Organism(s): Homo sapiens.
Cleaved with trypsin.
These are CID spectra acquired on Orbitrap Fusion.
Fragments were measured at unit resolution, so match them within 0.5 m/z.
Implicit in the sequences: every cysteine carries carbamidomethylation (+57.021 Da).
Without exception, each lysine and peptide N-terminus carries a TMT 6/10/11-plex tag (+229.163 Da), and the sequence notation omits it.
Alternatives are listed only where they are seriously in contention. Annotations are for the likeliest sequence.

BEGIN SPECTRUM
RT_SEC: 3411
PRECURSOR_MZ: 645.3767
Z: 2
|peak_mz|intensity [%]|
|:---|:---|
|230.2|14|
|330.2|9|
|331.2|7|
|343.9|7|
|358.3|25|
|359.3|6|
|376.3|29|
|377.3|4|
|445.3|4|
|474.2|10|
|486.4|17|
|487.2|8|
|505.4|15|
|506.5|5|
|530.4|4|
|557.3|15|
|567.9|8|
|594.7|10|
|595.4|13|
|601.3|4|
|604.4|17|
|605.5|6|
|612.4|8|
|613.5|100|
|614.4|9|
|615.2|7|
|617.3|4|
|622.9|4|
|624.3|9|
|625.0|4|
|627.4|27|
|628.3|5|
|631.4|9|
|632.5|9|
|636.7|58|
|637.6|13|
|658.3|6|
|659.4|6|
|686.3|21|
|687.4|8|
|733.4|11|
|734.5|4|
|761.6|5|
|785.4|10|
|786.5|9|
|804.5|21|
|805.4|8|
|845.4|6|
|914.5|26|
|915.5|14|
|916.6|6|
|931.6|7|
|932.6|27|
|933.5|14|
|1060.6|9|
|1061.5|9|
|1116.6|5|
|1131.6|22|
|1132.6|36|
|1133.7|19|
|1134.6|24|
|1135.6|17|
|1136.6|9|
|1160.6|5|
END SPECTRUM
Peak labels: [(376.3, "y1 +K"), (505.4, "y2 +E"), (604.4, "y3 +V"), (733.4, "y4 +E"), (804.5, "y5 +A"), (932.6, "y6 +Q"), (486.4, "b2 +QQ"), (557.3, "b3 +A"), (686.3, "b4 +E"), (785.4, "b5 +V"), (914.5, "b6 +E"), (330.2, "a1"), (658.3, "a4"), (358.3, "b1 or y1-H2O"), (636.7, "prec-H2O++"), (377.3, "y1 iso1"), (506.5, "y2 iso1"), (605.5, "y3 iso1"), (687.4, "b4 iso1"), (734.5, "y4 iso1"), (805.4, "y5 iso1"), (933.5, "y6 iso1")]
Rank 1: QQAEVEK (0.99)
Theoretical neutral mass: 1288.7393 Da; Bonds covered: 6 of 6; From protein: ATP-dependent clpX-like chaperone, mitochondrial (CLPX, O76031); Protein positions: 211-217; Observed mass: 1288.739 Da